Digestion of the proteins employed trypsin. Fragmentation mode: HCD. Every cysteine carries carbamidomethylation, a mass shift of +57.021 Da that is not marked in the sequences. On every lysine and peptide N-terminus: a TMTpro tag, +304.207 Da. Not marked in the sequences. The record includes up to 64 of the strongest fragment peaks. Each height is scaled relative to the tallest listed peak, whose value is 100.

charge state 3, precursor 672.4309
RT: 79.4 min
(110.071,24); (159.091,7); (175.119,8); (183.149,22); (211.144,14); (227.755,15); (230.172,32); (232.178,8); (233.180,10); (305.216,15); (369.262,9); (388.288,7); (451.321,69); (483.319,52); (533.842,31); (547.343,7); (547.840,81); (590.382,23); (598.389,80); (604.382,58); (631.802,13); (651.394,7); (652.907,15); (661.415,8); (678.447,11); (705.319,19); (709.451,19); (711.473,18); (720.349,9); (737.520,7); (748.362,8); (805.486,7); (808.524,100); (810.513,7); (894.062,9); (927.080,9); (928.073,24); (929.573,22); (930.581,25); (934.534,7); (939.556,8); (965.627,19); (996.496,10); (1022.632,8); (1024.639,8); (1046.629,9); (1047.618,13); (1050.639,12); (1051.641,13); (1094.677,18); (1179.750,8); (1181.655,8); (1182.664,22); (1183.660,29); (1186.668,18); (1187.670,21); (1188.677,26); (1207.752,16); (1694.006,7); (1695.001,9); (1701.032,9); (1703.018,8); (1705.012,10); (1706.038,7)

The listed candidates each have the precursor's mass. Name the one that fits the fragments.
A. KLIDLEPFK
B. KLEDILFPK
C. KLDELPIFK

Result: C, KLDELPIFK. Series b and y, matched ions: 5 for A, 8 for B and 14 for C.

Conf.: 99%
Annotated peaks:
451.321 y1
598.389 y2
711.473 y3
808.524 y4
737.520 b1
369.262 b1^2+
965.627 b3
483.319 b3^2+
1094.677 b4
547.840 b4^2+
1207.752 b5
604.382 b5^2+
652.907 b6^2+
709.451 b7^2+
183.149 internal LP-CO
211.144 internal LP
305.216 tag ion